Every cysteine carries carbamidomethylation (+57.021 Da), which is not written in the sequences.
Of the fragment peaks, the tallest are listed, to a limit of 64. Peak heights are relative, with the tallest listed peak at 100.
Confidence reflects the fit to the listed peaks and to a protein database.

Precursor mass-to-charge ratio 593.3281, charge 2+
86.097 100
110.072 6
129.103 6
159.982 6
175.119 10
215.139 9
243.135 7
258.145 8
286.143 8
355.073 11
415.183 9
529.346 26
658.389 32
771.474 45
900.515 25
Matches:
1. DGLELEAGLLR [confident, 99%]
Elemental formula: C51H88N14O18 | Theoretical neutral mass: 1184.6401 Da | Mass error: +1.3 ppm | Cleavages seen: 5 of 10 | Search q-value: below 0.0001 | Measured neutral mass: 1184.642 Da | Order not fixed by the main ion series: D1-L3, A7-L10
Marked peaks: {"86.097": "L/I immonium", "175.119": "y1", "215.139": "internal-LE-CO", "243.135": "internal-LE", "258.145": "a3", "286.143": "b3", "415.183": "b4", "529.346": "y5", "658.389": "y6", "771.474": "y7", "900.515": "y8"}

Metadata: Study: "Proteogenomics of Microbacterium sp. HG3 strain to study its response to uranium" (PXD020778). Sample origin: Microbacterium sp. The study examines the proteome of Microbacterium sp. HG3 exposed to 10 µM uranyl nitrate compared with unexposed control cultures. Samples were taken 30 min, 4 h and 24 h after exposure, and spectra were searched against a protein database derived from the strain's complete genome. The sample: strain: HG3. The proteins underwent trypsin digestion. The data come from Q Exactive HF.